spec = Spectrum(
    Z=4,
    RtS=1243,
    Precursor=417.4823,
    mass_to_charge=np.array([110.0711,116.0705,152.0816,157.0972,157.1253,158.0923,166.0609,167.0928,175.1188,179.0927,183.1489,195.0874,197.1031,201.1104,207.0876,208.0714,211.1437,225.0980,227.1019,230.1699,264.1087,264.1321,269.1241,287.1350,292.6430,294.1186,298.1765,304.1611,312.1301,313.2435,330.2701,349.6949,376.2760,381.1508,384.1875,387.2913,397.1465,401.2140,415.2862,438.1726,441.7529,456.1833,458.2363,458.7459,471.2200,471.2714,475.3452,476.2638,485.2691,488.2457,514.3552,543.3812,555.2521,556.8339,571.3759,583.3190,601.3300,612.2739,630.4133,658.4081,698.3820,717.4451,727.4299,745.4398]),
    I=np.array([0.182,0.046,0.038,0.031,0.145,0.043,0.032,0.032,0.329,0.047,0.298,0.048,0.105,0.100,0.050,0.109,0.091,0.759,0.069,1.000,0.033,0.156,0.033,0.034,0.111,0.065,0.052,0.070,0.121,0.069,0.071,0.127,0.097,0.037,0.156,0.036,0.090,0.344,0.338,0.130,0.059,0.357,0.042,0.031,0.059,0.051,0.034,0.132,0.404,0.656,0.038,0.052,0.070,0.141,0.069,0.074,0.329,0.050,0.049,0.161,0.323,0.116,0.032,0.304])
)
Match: SHSSGVGK[TMT6plex]PLSPER [0.99]
Modified residues: a TMT 6/10/11-plex tag on K8; Molecular formula: C68[13C]4H120N21[15N]O23; Monoisotopic mass: 1665.9001 Da; Mass error: -0.0 ppm; From protein: Histidine ammonia-lyase (Hal, P35492); Position in protein: 193-206; Taxon: Mus musculus
Fragment matches:
110.0711 immonium H
157.0972 int(GV)
158.0923 y1-NH3
175.1188 y1
183.1489 int(PL-CO)
197.1031 a2
201.1104 y3^2+
207.0876 b2-H2O
211.1437 int(PL)
225.0980 b2
227.1019 int(PE)
230.1699 intact tag
269.1241 b6-H2O^2+
287.1350 y2-NH3
294.1186 b3-H2O
298.1765 int(PLS)
304.1611 y2
312.1301 b3
349.6949 y6^2+
381.1508 b4-H2O
384.1875 y3-NH3
387.2913 int(GK[TMT6plex]-CO)
401.2140 y3
415.2862 int(GK[TMT6plex])
438.1726 b5-H2O
456.1833 b5
471.2200 y4-NH3
476.2638 b8-H2O^2+
485.2691 b8^2+
488.2457 y4
514.3552 int(VGK[TMT6plex])
555.2521 b6
556.8339 y8^2+
571.3759 int(GVGK[TMT6plex])
583.3190 y5-H2O
601.3300 y5
612.2739 b7
698.3820 y6

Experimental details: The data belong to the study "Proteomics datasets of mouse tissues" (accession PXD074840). Organism(s): Mus musculus. Experimental condition: strain: C57BL/6N; sex: male and female mixed in TMT set. The protease used was trypsin. Run on Orbitrap Exploris 240, fragmented with HCD.